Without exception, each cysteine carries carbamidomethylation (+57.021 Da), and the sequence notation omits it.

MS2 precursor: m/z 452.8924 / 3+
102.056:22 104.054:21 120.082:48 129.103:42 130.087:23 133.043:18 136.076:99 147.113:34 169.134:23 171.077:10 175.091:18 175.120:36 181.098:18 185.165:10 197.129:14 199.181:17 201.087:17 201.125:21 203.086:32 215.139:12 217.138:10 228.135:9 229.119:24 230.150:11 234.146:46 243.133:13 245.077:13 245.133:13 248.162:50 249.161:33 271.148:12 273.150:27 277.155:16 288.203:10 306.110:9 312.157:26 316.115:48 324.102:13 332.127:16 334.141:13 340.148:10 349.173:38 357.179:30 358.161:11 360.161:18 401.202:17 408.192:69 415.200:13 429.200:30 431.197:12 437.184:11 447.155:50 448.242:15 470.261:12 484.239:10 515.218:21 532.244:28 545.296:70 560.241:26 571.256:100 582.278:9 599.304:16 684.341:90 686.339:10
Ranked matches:
1) MAEDLILYCTK	99%
Modified residues: only the fixed ones
Mass error: +6.5 ppm
Cleavages seen: 9 of 10
Organism: Homo sapiens
Precursor neutral mass: 1355.655 Da
Residues the ladder does not order: M1-A2
Assignments:
* 147.11 = y1 +K
* 248.16 = y2 +T
* 408.19 = y3 +C
* 571.26 = y4 +Y
* 684.34 = y5 +L
* 203.09 = b2 +MA
* 332.13 = b3 +E
* 447.16 = b4 +D
* 560.24 = b5 +L
* 129.10 = y1-H2O
* 130.09 = y1-NH3
* 230.15 = y2-H2O
* 175.09 = a2
* 532.24 = a5
* 316.12 = int AED
* 358.16 = int EDL
* 429.20 = int AEDL
* 437.18 = int LYC
* 102.06 = immonium E
* 104.05 = immonium M
* 133.04 = immonium C(cam)
* 136.08 = immonium Y

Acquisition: The sample was prepared from Homo sapiens. Experimental condition: material: colorectal tissue, microdissected cells (FFPE); clinical group: cancer. The proteins underwent trypsin digestion. The method of fragmentation was HCD.